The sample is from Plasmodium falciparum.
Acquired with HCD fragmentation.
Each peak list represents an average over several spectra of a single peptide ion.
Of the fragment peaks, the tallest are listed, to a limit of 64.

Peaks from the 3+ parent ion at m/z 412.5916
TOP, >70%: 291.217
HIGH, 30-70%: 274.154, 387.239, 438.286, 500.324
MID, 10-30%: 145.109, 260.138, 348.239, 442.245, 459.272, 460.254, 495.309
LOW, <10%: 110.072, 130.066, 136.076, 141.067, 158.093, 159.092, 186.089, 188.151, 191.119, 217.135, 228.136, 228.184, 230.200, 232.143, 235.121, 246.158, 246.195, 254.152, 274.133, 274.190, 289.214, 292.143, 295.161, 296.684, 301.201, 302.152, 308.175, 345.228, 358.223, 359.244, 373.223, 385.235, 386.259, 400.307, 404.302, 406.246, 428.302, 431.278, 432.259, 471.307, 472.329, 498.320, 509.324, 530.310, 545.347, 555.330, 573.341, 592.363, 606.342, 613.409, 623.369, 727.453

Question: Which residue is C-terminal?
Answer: It is lysine (K).

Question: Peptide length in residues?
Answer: It has 8 residues.

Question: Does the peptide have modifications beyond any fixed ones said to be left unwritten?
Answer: Yes - an iTRAQ 4-plex tag on the N-terminus and an iTRAQ 4-plex tag on K8.

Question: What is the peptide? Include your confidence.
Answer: (+144.10)-EIIINAFK(+144.10)
ID confidence: high, 99%

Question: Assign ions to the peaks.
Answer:
291.217	y1+
387.239	b2+
500.324	b3+
274.154	b1+
438.286	y2+
145.109	tag ion
472.329	a3+
509.324	y3+
246.158	a1+
359.244	a2+
613.409	b4+
606.342	y4-NH3+
158.093	NA-CO internal
623.369	y4+
228.136	IN internal
186.089	NA internal
727.453	b5+
274.190	y1-NH3+

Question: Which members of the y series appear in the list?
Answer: y1, y2, y3 and y4.

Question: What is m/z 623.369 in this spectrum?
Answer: Identity of m/z 623.369: y4+ - the last 4 residues (NAFK), charge 1+.